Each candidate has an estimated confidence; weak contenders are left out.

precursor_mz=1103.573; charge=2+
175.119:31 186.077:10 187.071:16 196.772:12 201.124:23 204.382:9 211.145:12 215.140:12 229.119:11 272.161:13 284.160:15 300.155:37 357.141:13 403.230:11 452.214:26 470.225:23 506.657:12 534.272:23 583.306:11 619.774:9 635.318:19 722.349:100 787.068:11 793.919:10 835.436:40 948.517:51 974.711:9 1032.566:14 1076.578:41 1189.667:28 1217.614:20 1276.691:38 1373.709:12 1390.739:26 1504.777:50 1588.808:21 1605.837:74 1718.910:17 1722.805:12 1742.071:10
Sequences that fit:
1. DAISTLTNNSLQLISTMVER - 99%
Modified residues: none
Chemical formula: C92H160N26O34S
Theoretical neutral mass: 2205.1311 Da
Matched intensity: 78%
Source protein: Argininosuccinate lyase (ASL, A0A162BR53)
Position in protein: 128-147
Organism: Dicentrarchus labrax
Measured neutral mass: 2205.131 Da
Stretches of unproven order: D1-A2, S4-T5, V18-E19
Ion assignments: 175.119: y1 | 403.230: y3 | 534.272: y4 | 635.318: y5 | 722.349: y6 | 835.436: y7 | 948.517: y8 | 1076.578: y9 | 1189.667: y10 | 1276.691: y11 | 1390.739: y12 | 1504.777: y13 | 1605.837: y14 | 1718.910: y15 | 187.071: b2 | 300.155: b3 | 1373.709: y12-NH3 | 1588.808: y14-NH3 | 470.225: b5-H2O | 583.306: b6-H2O | 272.161: a3 | 201.124: internal IS | 215.140: internal TL | 229.119: internal VE

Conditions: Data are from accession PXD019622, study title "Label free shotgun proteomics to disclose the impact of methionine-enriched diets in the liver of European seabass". This one is from Dicentrarchus labrax. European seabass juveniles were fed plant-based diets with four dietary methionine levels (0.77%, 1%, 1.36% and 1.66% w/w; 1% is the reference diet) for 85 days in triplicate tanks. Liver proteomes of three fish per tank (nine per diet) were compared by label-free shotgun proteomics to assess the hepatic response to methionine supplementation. Experimental condition: material: liver; time: 85 days of feeding. Protease used: trypsin. The mass spectrometer used for acquisition was Q Exactive.